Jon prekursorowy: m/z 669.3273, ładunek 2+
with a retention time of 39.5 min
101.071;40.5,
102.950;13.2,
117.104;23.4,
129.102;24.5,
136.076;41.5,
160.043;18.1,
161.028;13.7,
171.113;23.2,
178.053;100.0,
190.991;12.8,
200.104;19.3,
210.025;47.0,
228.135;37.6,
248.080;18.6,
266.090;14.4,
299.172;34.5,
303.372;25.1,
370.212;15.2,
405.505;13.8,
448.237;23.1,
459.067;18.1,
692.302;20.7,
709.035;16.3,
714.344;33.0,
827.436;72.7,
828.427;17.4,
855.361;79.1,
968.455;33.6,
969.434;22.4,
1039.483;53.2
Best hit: VAQAIYEDC(cam)IR, probability 0.99
Chemical formula: C57H92N16O19S
Calculated monoisotopic mass: 1336.6445 Da
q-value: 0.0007
Precursor neutral mass: 1336.640 Da
Order taken from the database: V1-A2, E7-D8, C9-R11
Fragment matches: 448.237 (y3) | 692.302 (y5) | 855.361 (y6) | 968.455 (y7) | 1039.483 (y8) | 171.113 (b2) | 299.172 (b3) | 370.212 (b4) | 101.071 (immonium Q) | 136.076 (immonium Y)

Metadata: The digestion used trypsin. Instrument: Q Exactive, HCD.